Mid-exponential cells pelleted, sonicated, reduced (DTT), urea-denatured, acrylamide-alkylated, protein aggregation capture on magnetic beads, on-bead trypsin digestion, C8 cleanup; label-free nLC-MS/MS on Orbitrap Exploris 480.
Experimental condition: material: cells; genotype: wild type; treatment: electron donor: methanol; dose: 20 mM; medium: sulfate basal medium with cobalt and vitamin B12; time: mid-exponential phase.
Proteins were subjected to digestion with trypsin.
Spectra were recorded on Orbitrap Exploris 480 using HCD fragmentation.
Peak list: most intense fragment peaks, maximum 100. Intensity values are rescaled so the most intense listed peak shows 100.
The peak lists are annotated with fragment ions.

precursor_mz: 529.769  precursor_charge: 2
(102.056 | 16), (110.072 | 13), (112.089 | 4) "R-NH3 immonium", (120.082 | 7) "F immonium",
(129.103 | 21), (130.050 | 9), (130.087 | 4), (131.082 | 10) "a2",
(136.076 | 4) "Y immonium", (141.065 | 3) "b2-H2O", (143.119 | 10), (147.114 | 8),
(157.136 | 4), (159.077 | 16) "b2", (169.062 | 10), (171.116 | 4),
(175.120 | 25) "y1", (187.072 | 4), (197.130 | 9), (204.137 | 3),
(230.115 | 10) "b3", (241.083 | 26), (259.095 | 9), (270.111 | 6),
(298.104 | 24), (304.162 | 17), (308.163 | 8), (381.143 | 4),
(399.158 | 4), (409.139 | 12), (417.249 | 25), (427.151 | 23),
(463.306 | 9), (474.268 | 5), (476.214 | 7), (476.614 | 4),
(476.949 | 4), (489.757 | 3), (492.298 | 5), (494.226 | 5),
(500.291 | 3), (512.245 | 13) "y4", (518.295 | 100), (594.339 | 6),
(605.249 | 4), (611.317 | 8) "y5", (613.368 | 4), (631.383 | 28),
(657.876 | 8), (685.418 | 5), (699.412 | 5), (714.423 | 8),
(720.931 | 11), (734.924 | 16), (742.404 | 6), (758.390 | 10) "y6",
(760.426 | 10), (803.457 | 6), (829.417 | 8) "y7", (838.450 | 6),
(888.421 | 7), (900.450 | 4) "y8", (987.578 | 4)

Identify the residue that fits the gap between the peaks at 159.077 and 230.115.
With a residue mass of 71.037, alanine (A) matches the gap of 71.038.

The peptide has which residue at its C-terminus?
R = arginine.

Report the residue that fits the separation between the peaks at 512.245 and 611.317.
The match is valine (V): gap 99.072, residue mass 99.068.

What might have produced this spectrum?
{"TGAAFVYSSR": "99%"}

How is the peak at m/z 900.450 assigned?
At m/z 900.450 the ion is y8, which denotes the last 8 residues (AAFVYSSR), charge 1+.

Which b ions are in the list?
b2 and b3.